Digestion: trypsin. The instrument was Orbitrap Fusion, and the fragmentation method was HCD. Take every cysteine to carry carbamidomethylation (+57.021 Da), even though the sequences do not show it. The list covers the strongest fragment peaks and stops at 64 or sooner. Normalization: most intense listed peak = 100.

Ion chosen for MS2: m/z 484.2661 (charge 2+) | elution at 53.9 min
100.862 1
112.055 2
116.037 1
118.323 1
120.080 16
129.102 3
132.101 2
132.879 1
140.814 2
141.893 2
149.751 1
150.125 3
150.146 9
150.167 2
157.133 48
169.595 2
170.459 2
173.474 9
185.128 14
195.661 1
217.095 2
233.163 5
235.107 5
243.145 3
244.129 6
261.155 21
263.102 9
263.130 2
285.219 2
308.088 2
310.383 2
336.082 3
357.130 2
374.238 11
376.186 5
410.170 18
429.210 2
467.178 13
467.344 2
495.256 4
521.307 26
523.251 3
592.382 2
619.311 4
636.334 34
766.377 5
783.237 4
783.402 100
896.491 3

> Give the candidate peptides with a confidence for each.
ALFDFLNK
Assignment confidence: high, 99%

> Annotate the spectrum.
783.40 -> y6 | 157.13 -> a2 | 636.33 -> y5 | 521.31 -> y4 | 261.16 -> y2 | 410.17 -> internal-FDF | 120.08 -> F immonium | 185.13 -> b2 | 374.24 -> y3 | 263.10 -> internal-FD | 244.13 -> y2-NH3 | 376.19 -> internal-LFD | 235.11 -> internal-FD-CO | 766.38 -> y6-NH3 | 619.31 -> y5-NH3 | 129.10 -> y1-H2O | 523.25 -> internal-LFDF | 896.49 -> y7 | 243.15 -> y2-H2O | 429.21 -> b4-H2O

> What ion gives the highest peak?
At m/z 783.402 the ion is y6, which denotes the last 6 residues (FDFLNK), charge 1+.